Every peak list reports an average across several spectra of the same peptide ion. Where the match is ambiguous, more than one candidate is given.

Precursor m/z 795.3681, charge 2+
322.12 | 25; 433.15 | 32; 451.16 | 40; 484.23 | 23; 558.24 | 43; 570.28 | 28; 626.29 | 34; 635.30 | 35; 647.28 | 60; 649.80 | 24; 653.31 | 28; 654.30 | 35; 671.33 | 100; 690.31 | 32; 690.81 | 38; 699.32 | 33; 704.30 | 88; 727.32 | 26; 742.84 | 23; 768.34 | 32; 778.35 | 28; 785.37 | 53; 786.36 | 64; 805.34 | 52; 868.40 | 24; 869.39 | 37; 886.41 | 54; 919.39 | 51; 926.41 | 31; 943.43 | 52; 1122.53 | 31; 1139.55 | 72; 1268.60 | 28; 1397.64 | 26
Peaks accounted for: [(322.12, "y3 +ESS"), (451.16, "y4 +E"), (647.28, "y6 +PV"), (704.30, "y7 +G"), (805.34, "y8 +T"), (919.39, "y9 +N"), (558.24, "b6"), (671.33, "b7 +L"), (785.37, "b8 +N"), (886.41, "b9 +T"), (943.43, "b10 +G"), (1139.55, "b12 +PV"), (1268.60, "b13 +E"), (1397.64, "b14 +E"), (433.15, "y4-H2O"), (653.31, "b7-H2O"), (654.30, "b7-NH3"), (768.34, "b8-NH3"), (868.40, "b9-H2O"), (869.39, "b9-NH3"), (926.41, "b10-NH3"), (1122.53, "b12-NH3"), (786.36, "precursor-H2O++")]
Plausible peptides:
* VEGSANLNTGPVEESS - 99%
Calculated mass: 1588.7217 Da
Bond coverage: 8 of 15

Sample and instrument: The sample was prepared from Zea mays. Spectra were acquired by CID fragmentation.